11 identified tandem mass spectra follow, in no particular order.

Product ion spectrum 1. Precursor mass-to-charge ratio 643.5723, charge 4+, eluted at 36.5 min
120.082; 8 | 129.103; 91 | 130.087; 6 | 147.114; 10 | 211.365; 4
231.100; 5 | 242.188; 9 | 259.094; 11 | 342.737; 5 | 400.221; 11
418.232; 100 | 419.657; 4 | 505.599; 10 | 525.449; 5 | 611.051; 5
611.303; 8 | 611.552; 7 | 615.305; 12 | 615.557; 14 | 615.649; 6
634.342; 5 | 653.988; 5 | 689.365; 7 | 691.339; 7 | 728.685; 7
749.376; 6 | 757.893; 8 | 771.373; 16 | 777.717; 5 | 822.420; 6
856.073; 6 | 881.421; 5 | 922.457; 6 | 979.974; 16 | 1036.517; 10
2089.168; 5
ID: IKEEIDAEEHSLNLQRDEFQK
ID confidence: 90%
Other candidates: none found
Bond coverage: 9 of 20
Protein: Arginine-glutamic acid dipeptide repeats protein (LOC113502148, A0A7E5WF69)
Measured neutral mass: 2570.260 Da
Labelled peaks:
mz,ion
120.082,immonium F
129.103,y_1-H2O
130.087,y_1-NH3
147.114,y_1
242.188,b_2
400.221,b_7^2+
505.599,y_12^3+
615.305,y_15^3+
689.365,y_11^2+
691.339,y_17^3+
749.376,y_12-NH3^2+
757.893,y_12^2+
822.420,y_6
922.457,y_15^2+
979.974,y_16^2+
1036.517,y_17^2+

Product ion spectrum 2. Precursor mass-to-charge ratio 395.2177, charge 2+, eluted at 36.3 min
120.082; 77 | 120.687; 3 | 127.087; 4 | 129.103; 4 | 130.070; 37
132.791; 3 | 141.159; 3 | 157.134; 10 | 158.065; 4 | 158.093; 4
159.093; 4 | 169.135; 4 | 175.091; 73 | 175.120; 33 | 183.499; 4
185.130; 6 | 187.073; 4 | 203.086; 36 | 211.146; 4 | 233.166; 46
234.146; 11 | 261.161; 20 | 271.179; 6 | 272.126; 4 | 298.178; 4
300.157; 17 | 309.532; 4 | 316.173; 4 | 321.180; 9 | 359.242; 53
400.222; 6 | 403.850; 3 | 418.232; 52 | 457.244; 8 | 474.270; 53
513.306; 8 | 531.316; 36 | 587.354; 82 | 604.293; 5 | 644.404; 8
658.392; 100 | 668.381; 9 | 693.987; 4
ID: MALDALR
ID confidence: 98%
Other candidates: none found
Bond coverage: 5 of 6
Protein: Rho guanine nucleotide exchange factor 1-like isoform X1 (LOC113497288, A0A7E5VW62)
Measured neutral mass: 788.421 Da
Labelled peaks:
mz,ion
157.134,AL-CO internal
158.093,y_1-NH3
175.091,a_2
175.120,y_1
185.130,AL internal
187.073,DA internal
203.086,b_2
271.179,y_2-NH3
300.157,ALD internal
316.173,b_3
359.242,y_3
457.244,y_4-NH3
474.270,y_4
587.354,y_5
658.392,y_6

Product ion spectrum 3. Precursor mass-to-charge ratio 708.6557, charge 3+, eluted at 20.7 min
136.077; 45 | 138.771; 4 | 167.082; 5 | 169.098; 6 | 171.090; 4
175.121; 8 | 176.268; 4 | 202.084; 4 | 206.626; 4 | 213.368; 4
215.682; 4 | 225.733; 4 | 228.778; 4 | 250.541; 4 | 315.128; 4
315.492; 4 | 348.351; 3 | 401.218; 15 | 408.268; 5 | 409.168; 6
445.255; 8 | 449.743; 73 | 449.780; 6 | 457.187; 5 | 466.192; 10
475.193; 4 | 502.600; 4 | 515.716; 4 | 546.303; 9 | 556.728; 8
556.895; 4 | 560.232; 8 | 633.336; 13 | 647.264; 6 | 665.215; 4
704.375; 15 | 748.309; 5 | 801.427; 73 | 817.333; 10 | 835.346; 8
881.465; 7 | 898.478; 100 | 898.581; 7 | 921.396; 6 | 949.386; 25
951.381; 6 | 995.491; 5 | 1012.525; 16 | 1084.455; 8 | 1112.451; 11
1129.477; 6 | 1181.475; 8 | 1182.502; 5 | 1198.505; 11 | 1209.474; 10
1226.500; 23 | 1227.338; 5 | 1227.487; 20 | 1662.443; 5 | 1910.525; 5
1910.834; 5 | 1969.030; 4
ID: QRC[Carbamidomethyl]DSTSNYNPPASTAAQR
ID confidence: 99%
Other candidates: none found
Bond coverage: 13 of 18
Protein: Beta-galactosidase (LOC113504558, A0A7E5WQU6)
Measured neutral mass: 2122.945 Da
Labelled peaks:
mz,ion
136.077,immonium Y
169.098,PA internal
175.121,y_1
202.084,SN internal
315.128,b_5-H2O^2+
401.218,y_8^2+
409.168,b_7-H2O^2+
445.255,y_4
449.743,y_9^2+
466.192,b_8-H2O^2+
475.193,b_8^2+
546.303,y_5
556.728,b_9^2+
560.232,b_4
633.336,y_6
647.264,b_5
704.375,y_7
748.309,b_6
801.427,y_8
817.333,b_7-H2O
835.346,b_7
898.478,y_9
921.396,a_8
949.386,b_8
995.491,y_10-NH3
1012.525,y_10
1084.455,a_9
1112.451,b_9
1198.505,a_10
1209.474,b_10-NH3
1226.500,b_10

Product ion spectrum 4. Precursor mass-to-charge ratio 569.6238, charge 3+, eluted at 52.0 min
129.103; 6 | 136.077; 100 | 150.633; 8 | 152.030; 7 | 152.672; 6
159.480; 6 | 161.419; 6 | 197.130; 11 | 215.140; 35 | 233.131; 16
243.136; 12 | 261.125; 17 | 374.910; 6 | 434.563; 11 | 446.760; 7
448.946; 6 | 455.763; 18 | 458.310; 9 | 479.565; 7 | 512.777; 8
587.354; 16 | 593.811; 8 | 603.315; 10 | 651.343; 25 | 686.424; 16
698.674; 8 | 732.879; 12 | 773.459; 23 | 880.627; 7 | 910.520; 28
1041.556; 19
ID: ELYPYMHSVEALVR
ID confidence: 99%
Other candidates: none found
Bond coverage: 8 of 13
Protein: [histone H3]-trimethyl-L-lysine(4) demethylase (LOC113495873, A0A7E5VQQ5)
Measured neutral mass: 1705.850 Da
Labelled peaks:
mz,ion
136.077,immonium Y
215.140,a_2
233.131,YP-CO internal
243.136,b_2
261.125,YP internal
434.563,y_11^3+
446.760,y_8-H2O^2+
455.763,y_8^2+
458.310,y_4
512.777,y_9-NH3^2+
587.354,y_5
593.811,y_10-H2O^2+
651.343,y_11^2+
686.424,y_6
732.879,y_12^2+
773.459,y_7
910.520,y_8
1041.556,y_9

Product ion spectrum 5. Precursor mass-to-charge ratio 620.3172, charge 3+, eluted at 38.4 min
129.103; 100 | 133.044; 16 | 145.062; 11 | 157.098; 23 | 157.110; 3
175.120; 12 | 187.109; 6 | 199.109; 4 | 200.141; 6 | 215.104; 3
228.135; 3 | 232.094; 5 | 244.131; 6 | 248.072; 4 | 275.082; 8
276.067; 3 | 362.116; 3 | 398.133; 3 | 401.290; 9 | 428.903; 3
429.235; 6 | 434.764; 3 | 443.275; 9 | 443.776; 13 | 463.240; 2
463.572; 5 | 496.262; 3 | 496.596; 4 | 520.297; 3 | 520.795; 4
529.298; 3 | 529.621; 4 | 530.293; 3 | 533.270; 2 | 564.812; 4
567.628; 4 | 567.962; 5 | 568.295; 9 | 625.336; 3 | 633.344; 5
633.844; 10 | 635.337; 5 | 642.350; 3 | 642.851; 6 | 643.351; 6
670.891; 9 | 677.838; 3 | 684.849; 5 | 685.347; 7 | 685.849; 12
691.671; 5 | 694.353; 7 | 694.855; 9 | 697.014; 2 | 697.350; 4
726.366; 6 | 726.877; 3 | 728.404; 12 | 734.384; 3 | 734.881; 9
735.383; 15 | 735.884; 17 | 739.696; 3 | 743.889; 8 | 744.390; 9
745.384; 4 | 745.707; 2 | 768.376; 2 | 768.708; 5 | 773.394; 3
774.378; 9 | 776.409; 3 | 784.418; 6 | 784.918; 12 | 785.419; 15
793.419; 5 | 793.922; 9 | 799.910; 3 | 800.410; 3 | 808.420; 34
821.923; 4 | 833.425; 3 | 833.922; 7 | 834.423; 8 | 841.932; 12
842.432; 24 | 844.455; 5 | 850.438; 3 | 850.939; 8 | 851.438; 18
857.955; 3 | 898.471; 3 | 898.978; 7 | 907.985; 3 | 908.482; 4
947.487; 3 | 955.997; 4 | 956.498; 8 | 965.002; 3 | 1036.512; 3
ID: SGVC[Carbamidomethyl]DVIRQPLTQTER
ID confidence: 90%
Other candidates: none found
Bond coverage: 8 of 15
Protein: L-lactate dehydrogenase (LOC113506948, A0A5H1ZR53)
Measured neutral mass: 1857.930 Da
Labelled peaks:
mz,ion
133.044,immonium C(cam)
145.062,b_2
157.110,y_1-H2O
175.120,y_1
244.131,b_3
533.270,y_4
564.812,y_9^2+
670.891,y_11^2+
728.404,y_12^2+
799.910,y_13-NH3^2+
800.410,y_13-NH3^2+ isotope
808.420,y_13^2+
833.922,b_15-H2O^2+
834.423,b_15-H2O^2+ isotope
844.455,y_7
857.955,y_14^2+

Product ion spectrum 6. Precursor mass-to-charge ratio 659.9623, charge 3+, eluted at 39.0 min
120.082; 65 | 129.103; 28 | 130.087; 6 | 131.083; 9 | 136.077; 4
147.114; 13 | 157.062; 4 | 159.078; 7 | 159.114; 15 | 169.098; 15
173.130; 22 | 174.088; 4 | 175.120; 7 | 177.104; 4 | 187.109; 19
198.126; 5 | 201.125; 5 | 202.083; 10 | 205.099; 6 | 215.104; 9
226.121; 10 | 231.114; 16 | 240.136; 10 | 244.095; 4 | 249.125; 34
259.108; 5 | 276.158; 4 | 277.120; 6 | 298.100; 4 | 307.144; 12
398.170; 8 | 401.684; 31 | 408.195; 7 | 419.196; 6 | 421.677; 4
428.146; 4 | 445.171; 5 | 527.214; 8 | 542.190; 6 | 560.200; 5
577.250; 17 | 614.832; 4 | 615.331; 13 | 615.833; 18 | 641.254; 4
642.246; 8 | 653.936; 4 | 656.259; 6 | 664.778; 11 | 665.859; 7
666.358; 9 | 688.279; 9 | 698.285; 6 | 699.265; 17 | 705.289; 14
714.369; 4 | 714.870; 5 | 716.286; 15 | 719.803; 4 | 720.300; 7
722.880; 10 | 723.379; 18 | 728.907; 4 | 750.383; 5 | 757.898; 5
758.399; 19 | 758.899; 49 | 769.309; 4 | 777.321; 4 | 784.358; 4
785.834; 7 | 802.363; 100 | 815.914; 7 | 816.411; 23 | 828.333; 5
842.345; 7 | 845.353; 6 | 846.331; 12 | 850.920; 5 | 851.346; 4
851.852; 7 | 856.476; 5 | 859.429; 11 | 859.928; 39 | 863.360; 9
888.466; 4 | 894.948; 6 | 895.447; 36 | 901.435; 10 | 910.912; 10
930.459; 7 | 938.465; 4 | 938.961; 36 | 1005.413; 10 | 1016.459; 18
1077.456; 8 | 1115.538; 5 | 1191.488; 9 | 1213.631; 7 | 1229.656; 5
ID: NSGADDVGFVDVPQGDEEK
ID confidence: 99%
Other candidates: none found
Bond coverage: 12 of 18
Protein: Cathepsin L-like (LOC113506377, A0A7E5WWZ6)
Measured neutral mass: 1976.865 Da
Labelled peaks:
mz,ion
120.082,immonium F
129.103,y_1-H2O
130.087,y_1-NH3
147.114,y_1
174.088,a_2
202.083,b_2
231.114,a_3
244.095,GAD internal
259.108,b_3
276.158,y_2
398.170,PQGD internal
401.684,y_7^2+
419.196,DVGF internal
428.146,b_5-NH3
445.171,b_5
527.214,PQGDE internal
542.190,b_6-H2O
560.200,b_6
577.250,y_5
641.254,b_7-H2O
642.246,b_7-NH3
656.259,PQGDEE internal
688.279,y_6-NH3
698.285,b_8-H2O
699.265,b_8-NH3
716.286,b_8
784.358,y_7-H2O
802.363,y_7
845.353,b_9-H2O
846.331,b_9-NH3
863.360,b_9
901.435,y_8
1016.459,y_9
1077.456,b_11
1115.538,y_10

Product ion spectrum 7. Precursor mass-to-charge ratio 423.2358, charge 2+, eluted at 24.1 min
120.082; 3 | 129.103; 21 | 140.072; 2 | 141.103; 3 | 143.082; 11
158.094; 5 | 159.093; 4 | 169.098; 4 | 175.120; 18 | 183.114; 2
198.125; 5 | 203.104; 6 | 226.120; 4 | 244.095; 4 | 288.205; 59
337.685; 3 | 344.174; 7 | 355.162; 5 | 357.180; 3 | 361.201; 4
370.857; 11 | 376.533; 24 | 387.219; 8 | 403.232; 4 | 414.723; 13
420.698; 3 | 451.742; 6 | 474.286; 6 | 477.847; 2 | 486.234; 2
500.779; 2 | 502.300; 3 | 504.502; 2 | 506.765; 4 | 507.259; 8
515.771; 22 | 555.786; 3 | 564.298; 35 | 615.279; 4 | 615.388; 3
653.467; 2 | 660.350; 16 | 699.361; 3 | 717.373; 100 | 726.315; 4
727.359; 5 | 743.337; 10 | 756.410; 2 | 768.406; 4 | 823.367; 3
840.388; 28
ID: KGGELWR
ID confidence: 98%
Other candidates: none found
Bond coverage: 5 of 6
Protein: FACT complex subunit SSRP1 (LOC113501845, A0A7E5WEV0)
Measured neutral mass: 844.457 Da
Labelled peaks:
mz,ion
158.094,y_1-NH3
159.093,immonium W
169.098,b_2-NH3
175.120,y_1
226.120,b_3-NH3
244.095,GGE internal
344.174,y_2-NH3
355.162,b_4-NH3
357.180,GGEL internal
361.201,y_2
414.723,prec-NH3^2+
474.286,y_3
660.350,y_5
699.361,y_6-H2O
717.373,y_6

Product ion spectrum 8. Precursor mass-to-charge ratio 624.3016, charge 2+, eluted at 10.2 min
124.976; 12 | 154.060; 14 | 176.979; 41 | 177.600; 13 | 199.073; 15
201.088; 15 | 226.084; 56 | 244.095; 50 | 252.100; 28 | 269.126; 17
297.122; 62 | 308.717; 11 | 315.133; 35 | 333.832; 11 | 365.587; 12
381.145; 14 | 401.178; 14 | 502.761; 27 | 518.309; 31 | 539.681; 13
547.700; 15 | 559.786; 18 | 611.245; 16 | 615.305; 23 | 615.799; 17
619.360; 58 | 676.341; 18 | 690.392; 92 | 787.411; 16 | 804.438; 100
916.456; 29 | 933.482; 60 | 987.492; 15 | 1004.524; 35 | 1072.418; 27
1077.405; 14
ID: ENAENATNTRK
ID confidence: 99%
Other candidates: none found
Bond coverage: 7 of 10
Protein: ATP-binding cassette sub-family F member 2 (LOC113499837, A0A7E5W7J7)
Measured neutral mass: 1246.589 Da
Labelled peaks:
mz,ion
201.088,AE internal
226.084,b_2-H2O
244.095,b_2
297.122,b_3-H2O
315.133,b_3
401.178,NATN internal
502.761,y_9^2+
518.309,y_4
559.786,y_10^2+
611.245,b_6-H2O
615.305,prec-H2O^2+
615.799,prec-NH3^2+
619.360,y_5
690.392,y_6
787.411,y_7-NH3
804.438,y_7
916.456,y_8-NH3
933.482,y_8
987.492,y_9-NH3
1004.524,y_9

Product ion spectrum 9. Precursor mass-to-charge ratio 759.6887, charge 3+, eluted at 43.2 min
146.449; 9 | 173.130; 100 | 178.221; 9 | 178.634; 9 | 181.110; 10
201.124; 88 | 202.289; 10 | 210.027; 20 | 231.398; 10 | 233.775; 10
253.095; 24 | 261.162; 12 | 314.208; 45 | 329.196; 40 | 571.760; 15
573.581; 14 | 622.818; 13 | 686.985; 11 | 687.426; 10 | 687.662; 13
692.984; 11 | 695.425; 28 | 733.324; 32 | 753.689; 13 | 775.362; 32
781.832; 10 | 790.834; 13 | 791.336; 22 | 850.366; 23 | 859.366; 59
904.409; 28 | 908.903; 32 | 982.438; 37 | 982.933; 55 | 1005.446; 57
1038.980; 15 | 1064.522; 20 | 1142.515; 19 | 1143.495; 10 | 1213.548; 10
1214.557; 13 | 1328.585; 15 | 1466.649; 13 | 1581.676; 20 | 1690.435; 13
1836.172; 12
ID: SLLFVHDHDAHTEMWEGPR
ID confidence: 99%
Other candidates: none found
Bond coverage: 13 of 18
Protein: Xaa-Pro aminopeptidase 3 (LOC113494580, A0A7E5VKQ5)
Measured neutral mass: 2276.044 Da
Labelled peaks:
mz,ion
173.130,a_2
201.124,b_2
253.095,HD internal
261.162,LF internal
314.208,b_3
329.196,y_3
571.760,y_9^2+
692.984,y_17^3+
733.324,y_12^2+
753.689,prec-H2O^3+
775.362,y_6
781.832,y_13-H2O^2+
790.834,y_13^2+
791.336,y_13^2+ isotope
850.366,y_14-H2O^2+
859.366,y_14^2+
904.409,y_7
908.903,y_15^2+
982.438,y_16^2+
982.933,y_16^2+ isotope
1005.446,y_8
1038.980,y_17^2+
1064.522,b_9
1142.515,y_9
1213.548,y_10
1214.557,y_10 isotope
1328.585,y_11

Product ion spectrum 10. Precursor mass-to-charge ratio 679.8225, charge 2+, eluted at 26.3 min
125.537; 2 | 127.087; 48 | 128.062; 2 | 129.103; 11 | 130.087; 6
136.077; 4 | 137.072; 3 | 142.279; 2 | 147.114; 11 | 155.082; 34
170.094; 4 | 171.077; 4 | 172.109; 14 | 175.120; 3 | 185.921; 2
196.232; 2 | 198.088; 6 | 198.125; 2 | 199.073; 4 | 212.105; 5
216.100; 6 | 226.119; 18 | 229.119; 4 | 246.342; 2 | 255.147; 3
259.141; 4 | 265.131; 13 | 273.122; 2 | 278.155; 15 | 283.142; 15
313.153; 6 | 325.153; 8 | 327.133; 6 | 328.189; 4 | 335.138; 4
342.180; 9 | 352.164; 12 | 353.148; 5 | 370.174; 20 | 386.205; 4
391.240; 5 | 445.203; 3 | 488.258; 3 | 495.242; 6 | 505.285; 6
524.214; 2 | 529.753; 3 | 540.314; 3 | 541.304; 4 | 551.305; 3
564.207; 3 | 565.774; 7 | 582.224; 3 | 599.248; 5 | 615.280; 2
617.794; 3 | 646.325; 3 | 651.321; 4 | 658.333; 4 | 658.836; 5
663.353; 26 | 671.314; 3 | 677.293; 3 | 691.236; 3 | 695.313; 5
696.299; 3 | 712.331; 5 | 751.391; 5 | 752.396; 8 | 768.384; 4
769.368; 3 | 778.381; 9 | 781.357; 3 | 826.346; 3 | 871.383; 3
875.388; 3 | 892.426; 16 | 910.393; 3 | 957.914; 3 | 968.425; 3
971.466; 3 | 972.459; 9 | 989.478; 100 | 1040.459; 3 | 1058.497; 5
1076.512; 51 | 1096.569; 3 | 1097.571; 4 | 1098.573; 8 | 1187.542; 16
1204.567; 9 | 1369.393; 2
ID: GPQSPNDGTNLMK
ID confidence: 99%
Other candidates: none found
Bond coverage: 11 of 12
Protein: Transcriptional repressor CTCFL-like (LOC113503682, A0A7E5WLA4)
Measured neutral mass: 1357.630 Da
Labelled peaks:
mz,ion
127.087,a_2
129.103,y_1-H2O
130.087,y_1-NH3
137.072,b_2-H2O
147.114,y_1
155.082,b_2
198.088,QS-H2O internal
198.125,PQ-CO internal
212.105,PN internal
216.100,QS internal
226.119,PQ internal
255.147,a_3
265.131,b_3-H2O
273.122,GTN internal
278.155,y_2
283.142,b_3
313.153,PQS internal
327.133,PND internal
342.180,a_4
352.164,b_4-H2O
353.148,b_4-NH3
370.174,b_4
386.205,GTNL internal
391.240,y_3
488.258,y_4-NH3
495.242,y_9^2+
505.285,y_4
529.753,y_10-H2O^2+
599.248,PNDGTN internal
646.325,y_6-NH3
651.321,y_12^2+
663.353,y_6
671.314,prec-NH3^2+
696.299,b_7
778.381,y_7
892.426,y_8
971.466,y_9-H2O
972.459,y_9-NH3
989.478,y_9
1058.497,y_10-H2O
1076.512,y_10
1187.542,y_11-NH3
1204.567,y_11

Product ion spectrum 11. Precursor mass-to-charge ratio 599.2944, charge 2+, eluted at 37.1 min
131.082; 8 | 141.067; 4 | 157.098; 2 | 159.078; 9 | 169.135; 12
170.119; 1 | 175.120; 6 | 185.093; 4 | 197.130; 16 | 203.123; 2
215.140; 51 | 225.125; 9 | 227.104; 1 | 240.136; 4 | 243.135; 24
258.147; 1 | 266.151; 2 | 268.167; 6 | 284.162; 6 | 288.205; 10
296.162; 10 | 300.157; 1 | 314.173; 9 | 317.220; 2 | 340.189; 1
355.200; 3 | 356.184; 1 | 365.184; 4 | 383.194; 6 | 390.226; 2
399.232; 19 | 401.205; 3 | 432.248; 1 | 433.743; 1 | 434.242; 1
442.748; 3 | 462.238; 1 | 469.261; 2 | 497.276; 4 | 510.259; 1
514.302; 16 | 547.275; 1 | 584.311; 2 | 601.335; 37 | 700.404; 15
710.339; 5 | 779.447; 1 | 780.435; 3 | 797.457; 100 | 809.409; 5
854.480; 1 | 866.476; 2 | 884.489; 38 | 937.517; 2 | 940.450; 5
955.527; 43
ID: ASVMVYDDGLK
ID confidence: 90%
Other candidates: none found
Bond coverage: 7 of 10
Protein: Protein enabled (LOC113505047, A0A7E5WRE6)
Measured neutral mass: 1196.574 Da
Labelled peaks:
mz,ion
131.082,a_2
141.067,b_2-H2O
159.078,b_2
240.136,b_3-H2O
258.147,b_3
317.220,y_3
432.248,y_4
547.275,y_5
710.339,y_6
809.409,y_7
940.450,y_8

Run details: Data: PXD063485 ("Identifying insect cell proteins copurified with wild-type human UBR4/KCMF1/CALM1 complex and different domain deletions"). Species: Trichoplusia ni. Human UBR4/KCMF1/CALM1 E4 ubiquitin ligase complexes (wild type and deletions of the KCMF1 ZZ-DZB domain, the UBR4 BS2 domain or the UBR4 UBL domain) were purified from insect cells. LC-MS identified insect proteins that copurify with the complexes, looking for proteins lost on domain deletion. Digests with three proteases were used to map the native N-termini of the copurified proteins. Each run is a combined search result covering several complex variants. Sample conditions: strain: High Five cells; material: purified recombinant human UBR4/KCMF1/CALM1 complex with copurified insect proteins; extract: HisTrap affinity and size-exclusion purification. The sample was digested using trypsin. The peptide ions were fragmented by HCD; the mass spectrometer was Orbitrap Exploris 480.